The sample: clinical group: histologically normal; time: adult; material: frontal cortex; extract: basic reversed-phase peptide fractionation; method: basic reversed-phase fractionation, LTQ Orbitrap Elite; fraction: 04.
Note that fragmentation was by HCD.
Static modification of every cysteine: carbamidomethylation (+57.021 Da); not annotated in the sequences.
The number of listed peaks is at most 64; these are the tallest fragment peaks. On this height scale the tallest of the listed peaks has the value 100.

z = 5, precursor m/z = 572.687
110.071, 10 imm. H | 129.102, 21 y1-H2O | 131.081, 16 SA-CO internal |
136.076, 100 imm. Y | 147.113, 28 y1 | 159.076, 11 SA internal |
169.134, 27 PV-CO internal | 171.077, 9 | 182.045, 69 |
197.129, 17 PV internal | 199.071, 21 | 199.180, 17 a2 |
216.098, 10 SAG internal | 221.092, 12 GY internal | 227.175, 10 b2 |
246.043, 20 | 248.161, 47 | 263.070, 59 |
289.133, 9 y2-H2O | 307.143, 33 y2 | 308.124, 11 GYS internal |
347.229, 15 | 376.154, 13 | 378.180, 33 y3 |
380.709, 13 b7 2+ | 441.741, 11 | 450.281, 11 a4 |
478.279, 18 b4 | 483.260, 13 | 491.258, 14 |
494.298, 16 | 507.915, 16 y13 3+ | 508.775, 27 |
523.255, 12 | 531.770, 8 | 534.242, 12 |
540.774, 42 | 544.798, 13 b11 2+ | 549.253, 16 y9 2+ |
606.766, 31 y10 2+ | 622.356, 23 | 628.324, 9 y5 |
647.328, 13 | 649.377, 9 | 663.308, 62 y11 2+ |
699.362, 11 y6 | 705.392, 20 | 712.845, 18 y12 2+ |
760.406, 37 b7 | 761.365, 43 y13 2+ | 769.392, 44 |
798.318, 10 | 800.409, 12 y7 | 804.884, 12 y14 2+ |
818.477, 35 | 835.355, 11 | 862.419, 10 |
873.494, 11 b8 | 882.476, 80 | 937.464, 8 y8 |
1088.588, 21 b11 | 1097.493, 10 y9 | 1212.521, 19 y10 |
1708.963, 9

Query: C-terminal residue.
It is lysine (K).

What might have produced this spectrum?
ILNHPGQISAGYSPVIDCHTAHIACK
Estimated probability: 99%

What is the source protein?
Elongation factor 1-alpha 2 (EEF1A2, Q05639), residues 346 to 371.

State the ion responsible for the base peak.
Identity of m/z 136.076: imm. Y - the immonium ion of tyrosine.